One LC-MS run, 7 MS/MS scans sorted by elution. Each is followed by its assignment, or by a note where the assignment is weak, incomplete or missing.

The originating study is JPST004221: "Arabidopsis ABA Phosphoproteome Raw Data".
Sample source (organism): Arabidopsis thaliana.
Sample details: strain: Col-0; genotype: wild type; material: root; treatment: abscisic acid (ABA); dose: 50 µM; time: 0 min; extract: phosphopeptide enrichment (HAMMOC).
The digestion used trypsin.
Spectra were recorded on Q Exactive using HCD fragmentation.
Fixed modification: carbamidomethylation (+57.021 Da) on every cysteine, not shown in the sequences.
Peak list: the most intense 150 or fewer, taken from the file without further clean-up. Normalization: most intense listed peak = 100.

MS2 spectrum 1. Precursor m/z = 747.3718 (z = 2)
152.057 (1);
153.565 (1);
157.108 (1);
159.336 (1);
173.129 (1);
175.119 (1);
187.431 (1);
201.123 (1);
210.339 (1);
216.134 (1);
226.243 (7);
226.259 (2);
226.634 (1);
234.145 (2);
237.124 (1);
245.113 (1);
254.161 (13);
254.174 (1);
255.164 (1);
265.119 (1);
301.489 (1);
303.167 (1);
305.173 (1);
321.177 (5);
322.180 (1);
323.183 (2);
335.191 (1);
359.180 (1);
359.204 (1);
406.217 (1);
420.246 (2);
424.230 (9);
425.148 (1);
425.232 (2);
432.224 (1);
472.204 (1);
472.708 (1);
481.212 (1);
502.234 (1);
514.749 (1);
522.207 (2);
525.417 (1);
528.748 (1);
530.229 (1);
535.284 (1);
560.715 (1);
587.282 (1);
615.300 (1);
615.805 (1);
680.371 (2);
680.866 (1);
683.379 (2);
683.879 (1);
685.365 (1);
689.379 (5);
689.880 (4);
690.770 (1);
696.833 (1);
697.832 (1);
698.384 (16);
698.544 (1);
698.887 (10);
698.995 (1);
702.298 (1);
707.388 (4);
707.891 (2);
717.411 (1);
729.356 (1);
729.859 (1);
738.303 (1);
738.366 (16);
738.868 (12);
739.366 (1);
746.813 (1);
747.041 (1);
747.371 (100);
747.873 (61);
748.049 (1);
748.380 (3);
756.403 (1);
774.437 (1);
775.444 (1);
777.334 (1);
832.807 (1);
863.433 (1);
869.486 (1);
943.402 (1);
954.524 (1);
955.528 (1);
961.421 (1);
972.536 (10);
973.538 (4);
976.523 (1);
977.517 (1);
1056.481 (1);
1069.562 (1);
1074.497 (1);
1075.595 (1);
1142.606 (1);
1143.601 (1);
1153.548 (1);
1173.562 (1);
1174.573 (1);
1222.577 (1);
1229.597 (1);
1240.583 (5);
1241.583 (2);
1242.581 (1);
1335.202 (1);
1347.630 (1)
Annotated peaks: 234.145 y(2) +SK, 321.177 y(3) +S, 420.246 y(4) +V, 717.411 y(7) +PSI, 774.437 y(8) +G, 972.536 y(10) +PT, 1153.548 y(11) +T[+79.9663], 1240.583 y(12) +S, 254.161 b(2) +RP, 522.207 b(4) +ST[+79.9663], 777.334 b(7) +PTG, 961.421 b(9) +PS, 481.212 b(9) 2+, 1074.497 b(10) +I, 1173.562 b(11) +V, 587.282 b(11) 2+, 1347.630 b(13) +SS, 216.134 y(2)-H2O, 303.167 y(3)-H2O, 954.524 y(10)-H2O, 1142.606 y(12)-H3PO4, 1222.577 y(12)-H2O, 323.183 b(3)-H2O, 424.230 b(4)-H3PO4, 702.298 b(6)-H2O, 863.433 b(9)-H3PO4, 943.402 b(9)-H2O, 432.224 b(9)-H3PO4 2+, 472.204 b(9)-H2O 2+, 976.523 b(10)-H3PO4, 1056.481 b(10)-H2O, 528.748 b(10)-H2O 2+, 1075.595 b(11)-H3PO4, 698.384 precursor-H3PO4 2+, 738.366 precursor-H2O 2+, 747.371 precursor 2+, 173.129 internal SI-CO, 201.123 internal SI, 255.164 b(2) M+1, 322.180 y(3) M+1, 425.232 b(4)-H3PO4 M+1, 472.708 b(9)-H2O 2+ M+1, 698.887 precursor-H3PO4 2+ M+1, 738.868 precursor-H2O 2+ M+1, 739.366 precursor-H2O 2+ M+2, 747.873 precursor 2+ M+1, 748.380 precursor 2+ M+2, 775.444 y(8) M+1, 955.528 y(10)-H2O M+1, 973.538 y(10) M+1, 1143.601 y(12)-H3PO4 M+1, 1174.573 b(11) M+1, 1241.583 y(12) M+1, 1242.581 y(12) M+2
Call: RPST[+79.9663]PTGPSIVSSK, probability 85% or RPS[+79.9663]TPTGPSIVSSK, probability 10%
Same sequence; the site is what is uncertain.

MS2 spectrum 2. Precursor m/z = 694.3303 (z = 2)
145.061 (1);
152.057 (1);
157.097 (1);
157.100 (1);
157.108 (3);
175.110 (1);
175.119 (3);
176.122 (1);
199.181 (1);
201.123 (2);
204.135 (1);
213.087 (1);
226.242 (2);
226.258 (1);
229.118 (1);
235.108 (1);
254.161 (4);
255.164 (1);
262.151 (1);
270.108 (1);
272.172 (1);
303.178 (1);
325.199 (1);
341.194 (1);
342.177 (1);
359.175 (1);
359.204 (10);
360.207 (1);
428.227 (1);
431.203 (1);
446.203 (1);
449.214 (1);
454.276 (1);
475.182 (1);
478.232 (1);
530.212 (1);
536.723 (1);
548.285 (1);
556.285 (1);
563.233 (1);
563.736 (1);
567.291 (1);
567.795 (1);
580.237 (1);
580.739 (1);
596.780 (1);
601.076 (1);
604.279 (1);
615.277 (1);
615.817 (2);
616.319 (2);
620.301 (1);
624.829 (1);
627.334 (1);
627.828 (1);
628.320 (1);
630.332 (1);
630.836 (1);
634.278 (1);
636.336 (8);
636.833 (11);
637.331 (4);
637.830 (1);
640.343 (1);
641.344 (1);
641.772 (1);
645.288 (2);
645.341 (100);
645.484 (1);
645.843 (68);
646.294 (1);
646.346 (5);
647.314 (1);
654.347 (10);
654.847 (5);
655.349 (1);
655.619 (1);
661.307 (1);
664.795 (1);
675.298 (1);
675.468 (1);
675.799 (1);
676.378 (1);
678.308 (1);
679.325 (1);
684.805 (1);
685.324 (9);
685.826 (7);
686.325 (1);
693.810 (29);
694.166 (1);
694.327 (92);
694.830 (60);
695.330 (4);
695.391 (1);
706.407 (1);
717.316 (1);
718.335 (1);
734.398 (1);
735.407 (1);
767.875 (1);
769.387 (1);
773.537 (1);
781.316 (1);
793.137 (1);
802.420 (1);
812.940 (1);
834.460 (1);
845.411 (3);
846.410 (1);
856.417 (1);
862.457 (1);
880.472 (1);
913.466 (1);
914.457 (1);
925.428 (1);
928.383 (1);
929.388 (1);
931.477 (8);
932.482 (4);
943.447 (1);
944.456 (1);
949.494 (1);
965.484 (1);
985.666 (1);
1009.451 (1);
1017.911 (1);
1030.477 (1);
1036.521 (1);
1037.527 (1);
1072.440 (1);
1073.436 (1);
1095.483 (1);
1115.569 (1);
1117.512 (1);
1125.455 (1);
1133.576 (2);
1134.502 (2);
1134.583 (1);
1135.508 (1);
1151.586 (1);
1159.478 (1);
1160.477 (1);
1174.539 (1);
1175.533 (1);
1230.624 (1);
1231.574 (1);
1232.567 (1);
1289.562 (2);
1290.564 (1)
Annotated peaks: 175.119 y(1) +R, 262.151 y(2) +S, 359.204 y(3) +P, 1134.502 y(9), 254.161 b(2) +RP, 325.199 b(3) +A, 734.398 b(6) +YFV, 862.457 b(7) +Q, 157.108 y(1)-H2O, 341.194 y(3)-H2O, 342.177 y(3)-NH3, 428.227 y(4)-H3PO4, 556.285 y(5)-H3PO4, 802.420 y(7)-H3PO4, 965.484 y(8)-H3PO4, 1036.521 y(9)-H3PO4, 1133.576 y(10)-H3PO4, 567.291 y(10)-H3PO4 2+, 931.477 b(8)-H3PO4, 1115.569 b(10)-H3PO4, 706.407 a(6), 834.460 a(7), 645.341 precursor-H3PO4 2+, 685.324 precursor-H2O 2+, 694.327 precursor 2+, 235.108 internal AY, 176.122 y(1) M+1, 255.164 b(2) M+1, 360.207 y(3) M+1, 567.795 y(10)-H3PO4 2+ M+1, 645.843 precursor-H3PO4 2+ M+1, 646.346 precursor-H3PO4 2+ M+2, 685.826 precursor-H2O 2+ M+1, 686.325 precursor-H2O 2+ M+2, 694.830 precursor 2+ M+1, 695.330 precursor 2+ M+2, 735.407 b(6) M+1, 932.482 b(8)-H3PO4 M+1, 1037.527 y(9)-H3PO4 M+1, 1134.583 y(10)-H3PO4 M+1, 1135.508 y(9) M+1
Call: RPAYFVQS[+79.9663]PSR, probability 99%

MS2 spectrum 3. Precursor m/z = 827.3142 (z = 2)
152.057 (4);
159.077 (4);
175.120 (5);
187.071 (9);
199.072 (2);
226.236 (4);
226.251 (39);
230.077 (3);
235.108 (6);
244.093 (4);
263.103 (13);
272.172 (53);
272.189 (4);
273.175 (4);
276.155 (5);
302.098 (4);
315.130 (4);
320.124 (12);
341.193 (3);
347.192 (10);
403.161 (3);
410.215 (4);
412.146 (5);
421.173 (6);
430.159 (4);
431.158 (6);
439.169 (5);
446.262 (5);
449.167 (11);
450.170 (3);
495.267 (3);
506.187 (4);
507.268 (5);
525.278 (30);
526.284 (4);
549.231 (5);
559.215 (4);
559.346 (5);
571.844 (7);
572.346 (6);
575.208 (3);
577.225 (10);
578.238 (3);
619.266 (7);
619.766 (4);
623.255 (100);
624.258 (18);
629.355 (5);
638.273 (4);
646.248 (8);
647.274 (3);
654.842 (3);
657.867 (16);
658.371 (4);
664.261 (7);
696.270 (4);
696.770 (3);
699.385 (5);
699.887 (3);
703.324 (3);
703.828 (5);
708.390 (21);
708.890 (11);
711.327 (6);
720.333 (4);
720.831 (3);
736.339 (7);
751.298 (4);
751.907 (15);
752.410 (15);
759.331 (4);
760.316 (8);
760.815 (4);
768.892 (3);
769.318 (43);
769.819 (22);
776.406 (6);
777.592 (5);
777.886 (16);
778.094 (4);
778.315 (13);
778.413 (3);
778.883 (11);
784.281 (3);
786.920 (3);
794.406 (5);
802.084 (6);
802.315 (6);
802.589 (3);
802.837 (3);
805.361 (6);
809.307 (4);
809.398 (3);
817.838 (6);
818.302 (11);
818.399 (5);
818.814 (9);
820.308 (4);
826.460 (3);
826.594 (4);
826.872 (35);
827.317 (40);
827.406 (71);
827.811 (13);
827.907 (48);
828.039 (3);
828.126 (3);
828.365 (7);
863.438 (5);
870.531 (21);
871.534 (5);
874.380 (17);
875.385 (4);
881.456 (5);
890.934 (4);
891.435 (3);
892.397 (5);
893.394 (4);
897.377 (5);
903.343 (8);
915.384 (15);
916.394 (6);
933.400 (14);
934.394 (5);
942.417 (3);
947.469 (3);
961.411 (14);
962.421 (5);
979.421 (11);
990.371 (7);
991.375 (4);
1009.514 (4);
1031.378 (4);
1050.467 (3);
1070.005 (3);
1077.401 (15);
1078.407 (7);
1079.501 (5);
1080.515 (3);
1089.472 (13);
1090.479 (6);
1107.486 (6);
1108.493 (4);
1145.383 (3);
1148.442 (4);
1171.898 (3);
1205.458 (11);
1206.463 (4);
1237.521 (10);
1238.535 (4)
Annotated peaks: 175.120 y(1) +R, 272.172 y(2) +P, 439.169 y(3) +S[+79.9663], 623.255 y(5) +PS, 736.339 y(6) +I, 903.343 y(7) +S[+79.9663], 990.371 y(8) +S, 1077.401 y(9) +S, 1148.442 y(10) +A, 1205.458 y(11) +G, 696.270 y(13) 2+ +GE, 263.103 b(2) +FD, 320.124 b(3) +G, 449.167 b(4) +E, 506.187 b(5) +G, 577.225 b(6) +A, 664.261 b(7) +S, 751.298 b(8) +S, 1031.378 b(10) +S[+79.9663]I, 341.193 y(3)-H3PO4, 525.278 y(5)-H3PO4, 805.361 y(7)-H3PO4, 892.397 y(8)-H3PO4, 979.421 y(9)-H3PO4, 1050.467 y(10)-H3PO4, 1107.486 y(11)-H3PO4, 647.274 y(13)-H3PO4 2+, 431.158 b(4)-H2O, 559.215 b(6)-H2O, 646.248 b(7)-H2O, 820.308 b(9)-H3PO4, 933.400 b(10)-H3PO4, 235.108 a(2), 421.173 a(4), 549.231 a(6), 778.315 precursor-H3PO4 2+, 818.302 precursor-H2O 2+, 827.317 precursor 2+, 159.077 internal AS, 187.071 internal GE, 244.093 internal GEG, 302.098 internal DGE, 315.130 internal GEGA, 273.175 y(2) M+1, 450.170 b(4) M+1, 526.284 y(5)-H3PO4 M+1, 624.258 y(5) M+1, 696.770 y(13) 2+ M+1, 827.811 precursor 2+ M+1, 893.394 y(8)-H3PO4 M+1, 991.375 y(8) M+1, 1078.407 y(9) M+1, 1108.493 y(11)-H3PO4 M+1, 1206.463 y(11) M+1
Call: FDGEGASSS[+79.9663]IPSS[+79.9663]PR, probability 95%

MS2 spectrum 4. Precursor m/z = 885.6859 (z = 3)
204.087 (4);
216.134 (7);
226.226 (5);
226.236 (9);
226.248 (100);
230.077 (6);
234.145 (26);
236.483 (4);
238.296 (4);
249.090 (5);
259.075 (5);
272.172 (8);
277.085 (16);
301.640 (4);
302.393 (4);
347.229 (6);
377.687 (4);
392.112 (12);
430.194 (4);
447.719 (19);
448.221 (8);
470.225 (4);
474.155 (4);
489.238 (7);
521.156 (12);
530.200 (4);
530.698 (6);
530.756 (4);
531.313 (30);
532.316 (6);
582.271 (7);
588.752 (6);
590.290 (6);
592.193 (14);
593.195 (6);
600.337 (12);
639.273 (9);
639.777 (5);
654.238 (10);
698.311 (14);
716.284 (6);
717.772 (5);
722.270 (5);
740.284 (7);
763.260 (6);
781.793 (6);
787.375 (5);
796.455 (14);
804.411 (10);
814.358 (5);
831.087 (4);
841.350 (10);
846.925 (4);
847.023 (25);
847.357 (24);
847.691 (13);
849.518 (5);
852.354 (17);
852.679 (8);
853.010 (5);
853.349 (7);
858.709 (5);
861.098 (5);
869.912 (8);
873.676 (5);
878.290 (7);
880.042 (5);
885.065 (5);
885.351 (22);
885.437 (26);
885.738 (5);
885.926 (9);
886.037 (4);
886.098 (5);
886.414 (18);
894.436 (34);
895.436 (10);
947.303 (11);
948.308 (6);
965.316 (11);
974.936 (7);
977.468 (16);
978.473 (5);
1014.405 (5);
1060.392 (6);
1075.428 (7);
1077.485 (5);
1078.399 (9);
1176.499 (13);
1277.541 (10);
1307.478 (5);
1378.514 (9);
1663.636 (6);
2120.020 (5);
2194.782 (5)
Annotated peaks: 234.145 y(2) +SK, 347.229 y(3) +L, 531.313 y(5) +PS, 698.311 y(6) +S[+79.9663], 894.436 y(8) +PV, 447.719 y(8) 2+, 1176.499 y(10) +TT[+79.9663], 588.752 y(10) 2+, 1277.541 y(11) +T, 639.273 y(11) 2+, 277.085 b(2) +M[+15.9949]E, 392.112 b(3) +D, 521.156 b(4) +E, 592.193 b(5) +A, 763.260 b(8) +GGG, 878.290 b(9) +D, 965.316 b(10) +S, 1078.399 b(11) +I, 1307.478 b(13) +ND, 1378.514 b(14) +A, 216.134 y(2)-H2O, 600.337 y(6)-H3PO4, 796.455 y(8)-H3PO4, 977.468 y(9)-H3PO4, 489.238 y(9)-H3PO4 2+, 590.290 y(11)-H3PO4 2+, 259.075 b(2)-H2O, 947.303 b(10)-H2O, 1014.405 b(11)-CH4SO, 1060.392 b(11)-H2O, 1663.636 b(17)-H3PO4, 249.090 a(2), 230.077 internal ND, 430.194 internal DSIN, 448.221 y(8) 2+ M+1, 532.316 y(5) M+1, 593.195 b(5) M+1, 639.777 y(11) 2+ M+1, 895.436 y(8) M+1, 948.308 b(10)-H2O M+1, 978.473 y(9)-H3PO4 M+1
Call: M[+15.9949]EDEAGGGDSINDATTT[+79.9663]PVS[+79.9663]PSLSK, probability 98%

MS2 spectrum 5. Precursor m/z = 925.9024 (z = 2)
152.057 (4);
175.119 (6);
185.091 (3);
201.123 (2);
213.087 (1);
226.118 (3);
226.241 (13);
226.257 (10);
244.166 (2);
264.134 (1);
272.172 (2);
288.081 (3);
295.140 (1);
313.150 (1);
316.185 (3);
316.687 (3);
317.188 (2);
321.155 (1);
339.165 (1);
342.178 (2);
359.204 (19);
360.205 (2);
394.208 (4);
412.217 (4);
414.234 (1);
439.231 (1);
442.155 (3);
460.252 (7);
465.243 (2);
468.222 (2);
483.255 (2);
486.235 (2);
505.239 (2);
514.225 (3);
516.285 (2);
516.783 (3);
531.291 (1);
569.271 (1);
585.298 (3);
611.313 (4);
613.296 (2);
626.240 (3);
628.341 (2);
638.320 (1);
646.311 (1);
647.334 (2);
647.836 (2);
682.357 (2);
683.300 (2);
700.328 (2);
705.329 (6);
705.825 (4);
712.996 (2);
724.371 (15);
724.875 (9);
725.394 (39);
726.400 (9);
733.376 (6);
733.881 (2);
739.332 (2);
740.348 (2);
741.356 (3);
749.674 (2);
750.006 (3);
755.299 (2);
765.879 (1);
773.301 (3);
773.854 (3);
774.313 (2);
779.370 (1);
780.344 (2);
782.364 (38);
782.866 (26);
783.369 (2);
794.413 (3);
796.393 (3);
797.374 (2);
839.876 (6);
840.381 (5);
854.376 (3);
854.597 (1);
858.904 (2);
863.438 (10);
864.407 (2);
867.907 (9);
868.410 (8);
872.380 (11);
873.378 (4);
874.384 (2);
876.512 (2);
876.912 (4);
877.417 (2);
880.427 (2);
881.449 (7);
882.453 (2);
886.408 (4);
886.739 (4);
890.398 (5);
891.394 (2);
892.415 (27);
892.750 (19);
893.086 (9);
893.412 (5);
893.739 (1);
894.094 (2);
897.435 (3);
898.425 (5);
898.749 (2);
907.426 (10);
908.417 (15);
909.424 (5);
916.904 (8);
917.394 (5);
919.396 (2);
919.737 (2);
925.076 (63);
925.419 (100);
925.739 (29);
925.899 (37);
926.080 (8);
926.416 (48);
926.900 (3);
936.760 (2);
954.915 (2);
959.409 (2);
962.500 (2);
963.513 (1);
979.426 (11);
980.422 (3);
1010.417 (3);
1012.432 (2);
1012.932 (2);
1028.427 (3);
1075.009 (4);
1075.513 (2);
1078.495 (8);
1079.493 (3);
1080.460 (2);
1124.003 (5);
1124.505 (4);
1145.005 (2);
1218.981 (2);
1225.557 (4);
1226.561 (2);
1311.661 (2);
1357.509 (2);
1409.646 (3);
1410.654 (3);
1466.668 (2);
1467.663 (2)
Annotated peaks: 175.119 y(1) +R, 359.204 y(3) +PS, 460.252 y(4) +T, 531.291 y(5) +A, 628.341 y(6) +P, 725.394 y(7) +P, 979.426 y(9) +SS[+79.9663], 1078.495 y(10) +V, 1225.557 y(11) +F, 1409.646 y(13) +PS, 705.329 y(13) 2+, 1466.668 y(14) +G, 782.364 y(15) 2+ +P, 839.876 y(16) 2+ +D, 288.081 b(3) +GDD, 442.155 b(5) +PG, 626.240 b(7) +PS, 872.380 b(9) +FV, 959.409 b(10) +S, 342.178 y(3)-NH3, 611.313 y(6)-NH3, 794.413 y(8)-H3PO4, 881.449 y(9)-H3PO4, 1311.661 y(13)-H3PO4, 733.376 y(15)-H3PO4 2+, 773.854 y(15)-NH3 2+, 755.299 b(8)-H2O, 854.376 b(9)-H2O, 1028.427 b(11)-H3PO4, 876.912 precursor-H3PO4 2+, 916.904 precursor-H2O 2+, 917.394 precursor-NH3 2+, 925.899 precursor 2+, 185.091 internal PS, 213.087 internal DP, 339.165 internal PGPS, 486.235 internal PGPSF, 360.205 y(3) M+1, 705.825 y(13) 2+ M+1, 726.400 y(7) M+1, 733.881 y(15)-H3PO4 2+ M+1, 782.866 y(15) 2+ M+1, 783.369 y(15) 2+ M+2, 840.381 y(16) 2+ M+1, 873.378 b(9) M+1, 874.384 b(9) M+2, 877.417 precursor-H3PO4 2+ M+1, 882.453 y(9)-H3PO4 M+1, 980.422 y(9) M+1, 1079.493 y(10) M+1, 1226.561 y(11) M+1, 1410.654 y(13) M+1, 1467.663 y(14) M+1
Call: GDDPGPSFVSS[+79.9663]PPATPSR, probability 98%

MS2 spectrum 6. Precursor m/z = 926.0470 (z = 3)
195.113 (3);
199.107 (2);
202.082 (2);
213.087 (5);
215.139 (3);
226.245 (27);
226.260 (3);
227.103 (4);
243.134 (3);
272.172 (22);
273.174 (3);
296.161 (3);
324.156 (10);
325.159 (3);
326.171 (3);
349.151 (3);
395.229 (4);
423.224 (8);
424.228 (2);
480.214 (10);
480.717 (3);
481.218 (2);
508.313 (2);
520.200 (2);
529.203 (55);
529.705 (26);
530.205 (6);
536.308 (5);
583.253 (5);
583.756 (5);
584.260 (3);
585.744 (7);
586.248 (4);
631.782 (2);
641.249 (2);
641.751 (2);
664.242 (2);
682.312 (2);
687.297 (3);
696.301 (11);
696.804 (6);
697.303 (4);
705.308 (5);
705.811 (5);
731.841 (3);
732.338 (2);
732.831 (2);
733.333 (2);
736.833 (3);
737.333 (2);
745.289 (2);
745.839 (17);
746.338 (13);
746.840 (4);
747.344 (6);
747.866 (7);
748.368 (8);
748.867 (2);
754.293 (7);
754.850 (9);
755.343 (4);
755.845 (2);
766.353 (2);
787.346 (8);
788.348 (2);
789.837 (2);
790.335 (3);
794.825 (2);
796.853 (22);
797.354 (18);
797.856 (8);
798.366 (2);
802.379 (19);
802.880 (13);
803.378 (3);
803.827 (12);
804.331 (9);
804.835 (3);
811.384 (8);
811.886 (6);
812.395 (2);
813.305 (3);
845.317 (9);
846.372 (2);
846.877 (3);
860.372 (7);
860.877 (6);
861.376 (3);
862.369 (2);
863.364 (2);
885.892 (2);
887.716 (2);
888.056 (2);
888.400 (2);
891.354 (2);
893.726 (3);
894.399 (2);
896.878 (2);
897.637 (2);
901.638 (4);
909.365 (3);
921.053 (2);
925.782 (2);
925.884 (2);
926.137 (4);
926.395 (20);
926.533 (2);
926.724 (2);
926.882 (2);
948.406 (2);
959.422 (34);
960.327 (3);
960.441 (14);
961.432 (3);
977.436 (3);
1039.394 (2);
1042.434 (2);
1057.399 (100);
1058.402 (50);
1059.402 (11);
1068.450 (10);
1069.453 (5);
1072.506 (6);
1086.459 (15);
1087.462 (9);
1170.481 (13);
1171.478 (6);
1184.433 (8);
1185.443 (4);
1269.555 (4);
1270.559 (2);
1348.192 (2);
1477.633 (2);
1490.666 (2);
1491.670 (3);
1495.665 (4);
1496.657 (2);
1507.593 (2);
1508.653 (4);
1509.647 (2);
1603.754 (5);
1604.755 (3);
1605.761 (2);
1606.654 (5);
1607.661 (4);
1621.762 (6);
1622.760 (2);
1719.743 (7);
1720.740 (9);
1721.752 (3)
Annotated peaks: 272.172 y(2) +PR, 845.317 y(6), 1057.399 y(8) +PD, 529.203 y(8) 2+, 1170.481 y(9) +I, 585.744 y(9) 2+, 1269.555 y(10) +V, 796.853 y(13) 2+ +PPE, 243.134 b(2) +LE, 787.346 b(7), 1184.433 b(10) +TS[+79.9663]E, 641.249 b(11) 2+ +P, 1507.593 b(13) +PE, 754.293 b(13) 2+, 1606.654 b(14) +V, 803.827 b(14) 2+, 1719.743 b(15) +I, 860.372 b(15) 2+, 664.242 y(5)-H2O, 959.422 y(8)-H3PO4, 1039.394 y(8)-H2O, 480.214 y(8)-H3PO4 2+, 520.200 y(8)-H2O 2+, 1072.506 y(9)-H3PO4, 1477.633 y(12)-H2O, 747.866 y(13)-H3PO4 2+, 1086.459 b(10)-H3PO4, 705.308 b(13)-H3PO4 2+, 745.289 b(13)-H2O 2+, 754.850 b(14)-H3PO4 2+, 794.825 b(14)-H2O 2+, 1621.762 b(15)-H3PO4, 811.384 b(15)-H3PO4 2+, 215.139 a(2), 195.113 internal PP, 199.107 internal EP-CO, 213.087 internal PD, 227.103 internal EP, 324.156 internal EPP, 326.171 internal PEV, 423.224 internal PPEV, 536.308 internal PPEVI, 273.174 y(2) M+1, 325.159 internal EPP M+1, 424.228 internal PPEV M+1, 480.717 y(8)-H3PO4 2+ M+1, 481.218 y(8)-H3PO4 2+ M+2, 529.705 y(8) 2+ M+1, 530.205 y(8) 2+ M+2, 586.248 y(9) 2+ M+1, 641.751 b(11) 2+ M+1, 705.811 b(13)-H3PO4 2+ M+1, 748.368 y(13)-H3PO4 2+ M+1, 748.867 y(13)-H3PO4 2+ M+2, 788.348 b(7) M+1, 797.354 y(13) 2+ M+1, 797.856 y(13) 2+ M+2, 804.331 b(14) 2+ M+1, 804.835 b(14) 2+ M+2, 811.886 b(15)-H3PO4 2+ M+1, 812.395 b(15)-H3PO4 2+ M+2, 860.877 b(15) 2+ M+1, 861.376 b(15) 2+ M+2, 1058.402 y(8) M+1, 1059.402 y(8) M+2, 1087.462 b(10)-H3PO4 M+1, 1171.478 y(9) M+1, 1185.443 b(10) M+1, 1270.559 y(10) M+1, 1607.661 b(14) M+1, 1622.760 b(15)-H3PO4 M+1, 1720.740 b(15) M+1, 1721.752 b(15) M+2
Call: LEDKDGETS[+79.9663]EPPEVIPDYENS[+79.9663]PR, probability 50% or LEDKDGET[+79.9663]SEPPEVIPDYENS[+79.9663]PR, probability 40%
Same sequence; the site is what is uncertain.

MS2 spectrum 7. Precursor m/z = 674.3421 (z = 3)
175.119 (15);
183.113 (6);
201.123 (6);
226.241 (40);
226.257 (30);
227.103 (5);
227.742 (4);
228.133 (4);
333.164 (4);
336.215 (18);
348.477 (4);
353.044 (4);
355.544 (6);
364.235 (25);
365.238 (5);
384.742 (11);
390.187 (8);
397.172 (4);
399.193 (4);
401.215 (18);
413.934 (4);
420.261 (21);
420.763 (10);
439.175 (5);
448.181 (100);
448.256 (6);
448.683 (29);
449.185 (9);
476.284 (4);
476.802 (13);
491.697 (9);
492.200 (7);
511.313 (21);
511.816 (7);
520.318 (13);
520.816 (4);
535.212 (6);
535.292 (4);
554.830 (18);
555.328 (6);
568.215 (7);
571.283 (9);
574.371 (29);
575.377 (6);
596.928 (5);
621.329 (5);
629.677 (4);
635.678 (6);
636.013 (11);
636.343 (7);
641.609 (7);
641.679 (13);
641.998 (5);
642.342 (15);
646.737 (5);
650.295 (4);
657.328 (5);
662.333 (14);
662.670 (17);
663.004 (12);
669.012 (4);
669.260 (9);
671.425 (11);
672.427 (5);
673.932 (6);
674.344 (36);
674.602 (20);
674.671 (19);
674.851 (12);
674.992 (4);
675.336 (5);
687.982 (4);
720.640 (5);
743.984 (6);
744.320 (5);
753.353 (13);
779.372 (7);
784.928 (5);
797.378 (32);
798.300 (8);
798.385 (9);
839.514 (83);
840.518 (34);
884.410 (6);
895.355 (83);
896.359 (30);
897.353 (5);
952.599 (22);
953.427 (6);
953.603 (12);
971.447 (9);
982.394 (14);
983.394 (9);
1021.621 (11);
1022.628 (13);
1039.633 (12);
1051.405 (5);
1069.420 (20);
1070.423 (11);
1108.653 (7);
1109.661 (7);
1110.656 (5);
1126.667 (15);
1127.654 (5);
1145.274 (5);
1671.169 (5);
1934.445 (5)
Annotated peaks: 175.119 y(1) +R, 401.215 y(3) +PE, 568.215 y(4) +S[+79.9663], 669.260 y(5) +T, 798.300 y(6) +E, 895.355 y(7) +P, 448.181 y(7) 2+, 982.394 y(8) +S, 491.697 y(8) 2+, 1069.420 y(9) +S, 535.212 y(9) 2+, 364.235 b(3) +LIH, 574.371 b(5) +PL, 671.425 b(6) +P, 336.215 b(6) 2+, 384.742 b(7) 2+ +P, 839.514 b(8) +A, 420.261 b(8) 2+, 952.599 b(9) +L, 476.802 b(9) 2+, 1039.633 b(10) +S, 520.318 b(10) 2+, 1126.667 b(11) +S, 571.283 y(5)-H3PO4, 797.378 y(7)-H3PO4, 399.193 y(7)-H3PO4 2+, 439.175 y(7)-H2O 2+, 884.410 y(8)-H3PO4, 971.447 y(9)-H3PO4, 1051.405 y(9)-H2O, 1021.621 b(10)-H2O, 511.313 b(10)-H2O 2+, 1108.653 b(11)-H2O, 554.830 b(11)-H2O 2+, 641.679 precursor-H3PO4 3+, 674.344 precursor 3+, 183.113 internal LS-H2O, 201.123 internal LS, 227.103 internal PE, 476.284 internal PLPPA, 365.238 b(3) M+1, 420.763 b(8) 2+ M+1, 448.683 y(7) 2+ M+1, 449.185 y(7) 2+ M+2, 492.200 y(8) 2+ M+1, 511.816 b(10)-H2O 2+ M+1, 520.816 b(10) 2+ M+1, 555.328 b(11)-H2O 2+ M+1, 575.377 b(5) M+1, 672.427 b(6) M+1, 798.385 y(7)-H3PO4 M+1, 840.518 b(8) M+1, 896.359 y(7) M+1, 953.603 b(9) M+1, 983.394 y(8) M+1, 1022.628 b(10)-H2O M+1, 1070.423 y(9) M+1, 1109.661 b(11)-H2O M+1, 1110.656 b(11)-H2O M+2
Call: LIHPLPPALSSPETS[+79.9663]PER, probability 98%